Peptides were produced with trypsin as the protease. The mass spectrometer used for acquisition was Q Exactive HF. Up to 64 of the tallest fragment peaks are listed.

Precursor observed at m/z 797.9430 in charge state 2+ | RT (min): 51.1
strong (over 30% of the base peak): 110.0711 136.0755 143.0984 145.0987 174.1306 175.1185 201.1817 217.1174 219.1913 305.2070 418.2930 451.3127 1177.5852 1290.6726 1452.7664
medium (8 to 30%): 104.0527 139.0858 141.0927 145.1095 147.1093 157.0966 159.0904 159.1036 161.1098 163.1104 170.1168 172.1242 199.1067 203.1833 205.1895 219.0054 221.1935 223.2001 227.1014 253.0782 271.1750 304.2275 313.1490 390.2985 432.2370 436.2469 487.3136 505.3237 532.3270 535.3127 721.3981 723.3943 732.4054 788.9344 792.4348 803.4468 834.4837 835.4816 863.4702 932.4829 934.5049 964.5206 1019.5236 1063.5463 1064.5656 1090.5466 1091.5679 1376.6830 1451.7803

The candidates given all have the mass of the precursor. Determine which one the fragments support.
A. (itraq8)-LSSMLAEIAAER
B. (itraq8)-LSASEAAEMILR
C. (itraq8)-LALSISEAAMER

Choice B, (itraq8)-LSASEAAEMILR.

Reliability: firm, 99%
Fragment ions: 104.0527 (M immonium); 175.1185 (y1); 271.1750 (y2-NH3); 390.2985 (a1); 418.2930 (b1); 487.3136 (b2-H2O); 505.3237 (b2); 532.3270 (y4); 732.4054 (y6); 788.9344 (precursor-H2O^2); 792.4348 (b5); 803.4468 (y7); 835.4816 (a6); 863.4702 (b6); 932.4829 (y8); 934.5049 (b7); 1019.5236 (y9); 1063.5463 (b8); 1090.5466 (y10); 1177.5852 (y11)